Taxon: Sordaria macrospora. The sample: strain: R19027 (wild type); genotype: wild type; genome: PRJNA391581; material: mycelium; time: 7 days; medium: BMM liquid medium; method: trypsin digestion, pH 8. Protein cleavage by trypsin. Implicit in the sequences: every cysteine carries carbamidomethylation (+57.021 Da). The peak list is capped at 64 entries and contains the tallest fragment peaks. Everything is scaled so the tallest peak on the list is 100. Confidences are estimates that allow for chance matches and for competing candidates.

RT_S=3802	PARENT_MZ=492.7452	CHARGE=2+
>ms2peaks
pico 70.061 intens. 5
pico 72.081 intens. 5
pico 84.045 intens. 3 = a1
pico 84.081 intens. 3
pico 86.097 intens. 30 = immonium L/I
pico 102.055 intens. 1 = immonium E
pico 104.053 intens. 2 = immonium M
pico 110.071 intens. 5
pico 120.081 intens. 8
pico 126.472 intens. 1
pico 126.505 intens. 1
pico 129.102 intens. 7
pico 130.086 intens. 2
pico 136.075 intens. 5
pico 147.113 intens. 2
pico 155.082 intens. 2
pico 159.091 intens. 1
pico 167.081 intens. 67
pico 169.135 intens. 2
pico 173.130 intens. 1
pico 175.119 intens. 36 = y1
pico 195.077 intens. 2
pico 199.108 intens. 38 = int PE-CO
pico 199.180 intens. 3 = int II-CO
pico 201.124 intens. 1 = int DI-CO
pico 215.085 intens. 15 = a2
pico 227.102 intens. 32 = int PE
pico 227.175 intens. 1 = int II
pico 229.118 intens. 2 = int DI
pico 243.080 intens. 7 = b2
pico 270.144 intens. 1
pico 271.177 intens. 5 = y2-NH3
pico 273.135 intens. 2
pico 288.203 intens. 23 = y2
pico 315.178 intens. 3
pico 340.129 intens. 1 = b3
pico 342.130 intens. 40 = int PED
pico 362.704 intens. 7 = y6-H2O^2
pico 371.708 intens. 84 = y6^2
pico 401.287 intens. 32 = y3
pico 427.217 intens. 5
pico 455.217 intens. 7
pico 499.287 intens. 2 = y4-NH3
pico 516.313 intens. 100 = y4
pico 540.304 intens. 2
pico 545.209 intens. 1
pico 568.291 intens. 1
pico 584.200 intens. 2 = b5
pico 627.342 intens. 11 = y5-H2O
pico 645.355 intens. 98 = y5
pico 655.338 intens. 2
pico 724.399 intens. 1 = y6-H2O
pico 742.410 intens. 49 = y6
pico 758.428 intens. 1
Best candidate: [Gln->pyro-Glu]-QMPEDIIR (prob. 99%)
Modified residues: cyclisation to pyroglutamate on the N-terminus; Chemical formula: C42H69N11O14S; Precursor mass error: +1.2 ppm; Intensity explained: 82%; Bond coverage: 6 of 7; Protein: Cystathionine beta-lyase (SMACR_01824, A0A8S9A3J4); Precursor neutral mass: 983.476 Da; Order not fixed by the main ion series: Q1-M2